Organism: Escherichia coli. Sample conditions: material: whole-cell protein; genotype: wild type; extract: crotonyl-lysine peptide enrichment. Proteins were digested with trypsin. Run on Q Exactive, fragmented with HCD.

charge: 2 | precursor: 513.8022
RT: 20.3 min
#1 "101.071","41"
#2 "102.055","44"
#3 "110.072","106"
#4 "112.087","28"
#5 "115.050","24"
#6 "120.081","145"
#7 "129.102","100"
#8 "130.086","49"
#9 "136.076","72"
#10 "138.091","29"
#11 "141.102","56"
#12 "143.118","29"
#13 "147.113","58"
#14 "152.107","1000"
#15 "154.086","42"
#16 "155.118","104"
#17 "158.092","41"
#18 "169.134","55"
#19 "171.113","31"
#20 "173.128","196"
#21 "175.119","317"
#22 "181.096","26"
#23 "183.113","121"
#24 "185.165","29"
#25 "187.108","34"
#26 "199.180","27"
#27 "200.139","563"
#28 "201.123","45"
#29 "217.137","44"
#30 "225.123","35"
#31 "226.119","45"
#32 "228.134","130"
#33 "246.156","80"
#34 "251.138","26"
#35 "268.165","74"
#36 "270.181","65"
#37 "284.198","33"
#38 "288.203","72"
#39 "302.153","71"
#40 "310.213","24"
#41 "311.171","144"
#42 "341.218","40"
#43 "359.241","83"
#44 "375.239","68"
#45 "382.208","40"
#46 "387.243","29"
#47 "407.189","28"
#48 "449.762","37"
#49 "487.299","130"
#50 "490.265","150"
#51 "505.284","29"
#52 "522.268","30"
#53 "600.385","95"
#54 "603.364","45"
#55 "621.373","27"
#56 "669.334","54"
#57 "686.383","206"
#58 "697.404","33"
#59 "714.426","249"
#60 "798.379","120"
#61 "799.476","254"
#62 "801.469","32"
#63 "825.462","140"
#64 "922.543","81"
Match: NLLK(cr)DVTR, 0.99
Mods: crotonylation on K4; Monoisotopic mass: 1025.5869 Da; Precursor error: +2.8 ppm; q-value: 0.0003; Taxon: Escherichia coli; Order not shown by the fragments: N1-L2, V6-T7
Fragment matches:
m/z 175.119: y1
m/z 375.239: y3
m/z 490.265: y4
m/z 686.383: y5
m/z 799.476: y6
m/z 228.134: b2
m/z 341.218: b3
m/z 158.092: y1-NH3
m/z 200.139: a2
m/z 505.284: parent-NH3++
m/z 112.087: R-NH3 immonium